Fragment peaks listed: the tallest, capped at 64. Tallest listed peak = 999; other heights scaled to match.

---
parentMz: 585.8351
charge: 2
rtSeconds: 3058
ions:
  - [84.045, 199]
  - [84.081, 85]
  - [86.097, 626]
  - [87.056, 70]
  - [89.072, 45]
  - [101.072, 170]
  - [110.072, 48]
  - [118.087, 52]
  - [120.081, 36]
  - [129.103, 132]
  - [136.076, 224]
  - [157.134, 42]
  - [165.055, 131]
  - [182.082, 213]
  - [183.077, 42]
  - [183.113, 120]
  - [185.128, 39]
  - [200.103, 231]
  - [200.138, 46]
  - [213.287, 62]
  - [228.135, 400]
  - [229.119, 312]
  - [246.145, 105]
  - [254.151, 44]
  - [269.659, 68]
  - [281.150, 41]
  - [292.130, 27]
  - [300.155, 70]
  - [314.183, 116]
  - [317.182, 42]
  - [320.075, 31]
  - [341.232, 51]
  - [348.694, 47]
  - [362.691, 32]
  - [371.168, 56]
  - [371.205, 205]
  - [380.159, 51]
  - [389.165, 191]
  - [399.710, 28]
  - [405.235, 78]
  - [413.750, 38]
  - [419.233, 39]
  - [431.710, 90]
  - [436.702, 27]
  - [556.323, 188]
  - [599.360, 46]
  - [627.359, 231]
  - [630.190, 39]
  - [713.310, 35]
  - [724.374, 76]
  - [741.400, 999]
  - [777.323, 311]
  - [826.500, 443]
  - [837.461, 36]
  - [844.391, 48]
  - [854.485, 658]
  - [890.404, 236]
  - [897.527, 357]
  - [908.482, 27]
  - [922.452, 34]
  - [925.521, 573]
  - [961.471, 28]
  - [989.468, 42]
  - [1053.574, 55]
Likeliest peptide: RLASQANIAQV 99%
Matched intensity: 66%
Matched peaks: 84.045 (Imm-Q-NH3), 86.097 (Imm-L/I), 87.056 (Imm-N), 101.072 (Imm-Q), 118.087 (y1), 157.134 (LA-CO internal), 185.128 (LA internal), 200.103 (QA internal), 228.135 (y2-H2O), 229.119 (y2-NH3), 246.145 (y2), 269.659 (b5-H2O^2), 300.155 (y3-NH3), 314.183 (b6^2), 317.182 (y3), 341.232 (b3), 362.691 (b7-NH3^2), 371.205 (b7^2), 419.233 (b8-NH3^2), 556.323 (b5), 599.360 (a6), 627.359 (b6), 724.374 (b7-NH3), 741.400 (b7), 837.461 (b8-NH3), 854.485 (b8), 897.527 (a9), 925.521 (b9), 1053.574 (b10)

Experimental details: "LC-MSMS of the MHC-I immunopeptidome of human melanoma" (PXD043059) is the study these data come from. Material from Homo sapiens was analysed. Sample conditions: extract: MHC class I immunoprecipitated peptides. Proteolytic digestion was not part of the sample preparation. Recorded on orbitrap.